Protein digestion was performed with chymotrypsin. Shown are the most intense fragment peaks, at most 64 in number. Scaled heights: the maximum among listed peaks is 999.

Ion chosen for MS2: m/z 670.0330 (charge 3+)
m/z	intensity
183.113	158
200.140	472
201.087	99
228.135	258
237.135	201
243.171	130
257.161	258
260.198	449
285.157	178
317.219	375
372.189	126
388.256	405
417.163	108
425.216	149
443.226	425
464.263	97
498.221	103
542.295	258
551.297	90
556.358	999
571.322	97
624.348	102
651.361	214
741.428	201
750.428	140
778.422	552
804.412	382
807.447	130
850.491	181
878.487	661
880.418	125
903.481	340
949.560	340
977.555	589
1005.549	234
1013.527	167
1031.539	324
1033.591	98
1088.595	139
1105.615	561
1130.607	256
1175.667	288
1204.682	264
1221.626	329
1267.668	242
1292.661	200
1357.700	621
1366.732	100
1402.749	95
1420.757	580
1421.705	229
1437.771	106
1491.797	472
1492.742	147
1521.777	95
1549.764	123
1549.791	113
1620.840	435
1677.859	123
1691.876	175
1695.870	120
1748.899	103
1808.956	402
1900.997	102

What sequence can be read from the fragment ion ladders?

The neutral mass of the precursor (m/z 670.0330, 3+) is 2007.077 Da.

y fragments, read from the C-terminus, starting with one water and one proton (19.018):
y2 260.198: +241.180 = maybe K + L/I; order not shown
y3 317.219: +57.021 = G
y4 388.256: +71.037 = A
y? 804.412: +416.156 = unidentified residues
y? 903.481: +99.069 = V
y? 1031.539: +128.058 = Q
y? 1130.607: +99.068 = V
y? 1267.668: +137.061 = H
y? 1366.732: +99.064 = V
y? 1437.771: +71.039 = A
y? 1808.956: +371.185 = unidentified residues
MH+ exceeds the last y ion by 199.13, corresponding to maybe A + K; order not shown

b series, read from the N-terminus, beginning at a proton (1.007):
b2 200.140: +199.133 = maybe A + K; order not shown
b3 257.161: +57.021 = G
b? 443.226: +186.065 = maybe W, or A + D, or E + G; order not shown
b? 571.322: +128.096 = K
b? 741.428: +170.106 = maybe A + V, or G + L/I; order not shown
b? 878.487: +137.059 = H
b? 977.555: +99.068 = V
b? 1105.615: +128.060 = Q
b? 1204.682: +99.067 = V
b? 1420.757: +216.075 = maybe D + T, or E + S; order not shown
b? 1491.797: +71.040 = A
b? 1620.840: +129.043 = E
b? 1691.876: +71.036 = A
b? 1748.899: +57.023 = G
Beyond the last b ion, up to the whole peptide (MH+, less water): 241.17 = maybe K + L/I; order not shown

Reading, N- to C-terminus: <gap 199.133>G<gap 186.065>KAVHVQV<gap 216.075>AEAG<gap 241.180> (unresolved stretches are given as masses).

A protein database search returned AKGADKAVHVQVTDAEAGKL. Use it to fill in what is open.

199.133: AK, 199.132 by calculation
186.065: AD, 186.064 by calculation
216.075: TD, 216.075 by calculation
241.180: KL, 241.179 by calculation
Whole peptide: calculated 2007.075 Da, measured 2007.077.

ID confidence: high, 99%
What each peak is: 183.11 is b2-17 | 200.14 is b2 | 201.09 is AE internal | 228.14 is VQ internal | 237.14 is VH internal | 243.17 is y2-17 | 257.16 is b3 | 260.20 is y2 | 317.22 is y3 | 372.19 is KGAD internal | 388.26 is y4 | 417.16 is TDAE internal | 425.22 is b5-18 | 443.23 is b5 | 464.26 is VHVQ internal | 571.32 is b6 | 624.35 is b7-18 | 741.43 is b8 | 804.41 is y8 | 850.49 is a9 | 878.49 is b9 | 903.48 is y9 | 949.56 is a10 | 977.56 is b10 | 1013.53 is y10-18 | 1031.54 is y10 | 1088.60 is b11-17 | 1105.62 is b11 | 1130.61 is y11 | 1204.68 is b12 | 1267.67 is y12 | 1366.73 is y13 | 1402.75 is b14-18 | 1420.76 is b14 | 1437.77 is y14 | 1491.80 is b15 | 1620.84 is b16 | 1691.88 is b17 | 1748.90 is b18 | 1808.96 is y18